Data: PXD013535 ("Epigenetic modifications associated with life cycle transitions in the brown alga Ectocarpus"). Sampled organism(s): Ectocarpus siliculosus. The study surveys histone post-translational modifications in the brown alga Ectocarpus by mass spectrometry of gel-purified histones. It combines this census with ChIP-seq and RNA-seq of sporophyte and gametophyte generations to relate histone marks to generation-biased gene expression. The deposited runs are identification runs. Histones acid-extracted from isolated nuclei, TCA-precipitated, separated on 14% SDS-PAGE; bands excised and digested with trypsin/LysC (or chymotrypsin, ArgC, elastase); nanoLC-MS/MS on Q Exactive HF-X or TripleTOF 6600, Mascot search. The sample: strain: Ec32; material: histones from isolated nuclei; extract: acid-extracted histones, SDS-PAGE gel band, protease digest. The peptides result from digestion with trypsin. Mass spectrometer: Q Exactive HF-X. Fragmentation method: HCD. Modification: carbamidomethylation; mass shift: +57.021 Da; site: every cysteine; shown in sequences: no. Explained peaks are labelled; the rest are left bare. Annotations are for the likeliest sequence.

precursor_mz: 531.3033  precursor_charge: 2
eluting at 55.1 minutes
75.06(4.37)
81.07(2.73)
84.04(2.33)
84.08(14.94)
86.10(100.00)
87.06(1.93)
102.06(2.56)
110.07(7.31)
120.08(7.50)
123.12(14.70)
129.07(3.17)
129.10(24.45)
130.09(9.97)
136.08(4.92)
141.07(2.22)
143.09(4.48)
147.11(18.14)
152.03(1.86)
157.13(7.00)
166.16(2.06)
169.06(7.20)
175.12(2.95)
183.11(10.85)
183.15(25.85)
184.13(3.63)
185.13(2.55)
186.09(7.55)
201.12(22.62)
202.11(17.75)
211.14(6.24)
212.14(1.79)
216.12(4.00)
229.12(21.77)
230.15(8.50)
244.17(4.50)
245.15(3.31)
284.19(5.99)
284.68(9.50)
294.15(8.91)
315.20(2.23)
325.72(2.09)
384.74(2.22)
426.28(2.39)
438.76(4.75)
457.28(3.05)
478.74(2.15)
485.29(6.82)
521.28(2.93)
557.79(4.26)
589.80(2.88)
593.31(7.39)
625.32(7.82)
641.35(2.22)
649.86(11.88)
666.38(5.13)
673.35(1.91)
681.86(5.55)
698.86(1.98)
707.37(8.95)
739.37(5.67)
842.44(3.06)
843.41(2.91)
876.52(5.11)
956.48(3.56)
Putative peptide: none found